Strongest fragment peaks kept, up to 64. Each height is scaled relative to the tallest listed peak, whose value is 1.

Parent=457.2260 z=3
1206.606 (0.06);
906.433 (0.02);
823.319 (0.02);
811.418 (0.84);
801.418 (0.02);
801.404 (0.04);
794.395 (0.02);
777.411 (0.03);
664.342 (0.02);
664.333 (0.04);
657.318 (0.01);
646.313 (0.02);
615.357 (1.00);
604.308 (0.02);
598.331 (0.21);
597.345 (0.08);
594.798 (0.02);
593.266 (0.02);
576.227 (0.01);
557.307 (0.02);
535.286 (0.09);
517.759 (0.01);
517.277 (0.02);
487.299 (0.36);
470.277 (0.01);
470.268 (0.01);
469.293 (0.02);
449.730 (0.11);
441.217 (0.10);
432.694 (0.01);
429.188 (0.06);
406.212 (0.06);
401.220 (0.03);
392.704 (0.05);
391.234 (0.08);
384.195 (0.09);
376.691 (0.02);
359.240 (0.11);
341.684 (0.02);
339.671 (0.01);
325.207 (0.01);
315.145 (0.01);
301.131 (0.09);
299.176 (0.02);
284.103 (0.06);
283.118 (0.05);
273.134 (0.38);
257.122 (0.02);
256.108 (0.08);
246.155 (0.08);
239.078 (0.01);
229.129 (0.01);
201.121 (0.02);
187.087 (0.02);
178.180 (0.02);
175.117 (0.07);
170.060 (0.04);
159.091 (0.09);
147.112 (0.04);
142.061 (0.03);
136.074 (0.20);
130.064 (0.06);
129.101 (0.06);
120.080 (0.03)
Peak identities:
y1: 147.112
y3: 391.234
y5: 535.286
y6: 664.333
y7: 777.411
y11: 1206.606
b5: 593.266
y1-H2O: 129.101
y5-H2O: 517.277
y6-H2O: 646.313
y11-H2O(2+): 594.798
b5-NH3: 576.227
F immonium: 120.080
Y immonium: 136.074
Proposed peptide: YGDKEIEGSPFK
Conf.: strong
Chemical formula: C62H92N14O21
Monoisotopic mass: 1368.6561 Da
Bonds covered: 6 of 11
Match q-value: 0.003
Observed mass: 1368.656 Da
Residues the ladder does not order: G2-E5, G8-S9, P10-F11

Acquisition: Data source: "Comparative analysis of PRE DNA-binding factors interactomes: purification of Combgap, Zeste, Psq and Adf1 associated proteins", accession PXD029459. The sample derives from Drosophila melanogaster. Affinity purification coupled to mass spectrometry was used to identify proteins associated with four Polycomb Response Element DNA-binding factors (Combgap, Psq, Zeste and Adf1) in Drosophila. Nuclear extracts from S2 cells were immunoprecipitated with polyclonal antibodies against each factor or with non-immune rabbit IgG as a control, each in triplicate. Conditions of this sample: strain: S2 cells; material: nuclear extract; extract: immunoprecipitation eluate. Proteins were digested with trypsin. Instrument used: Orbitrap Fusion Lumos.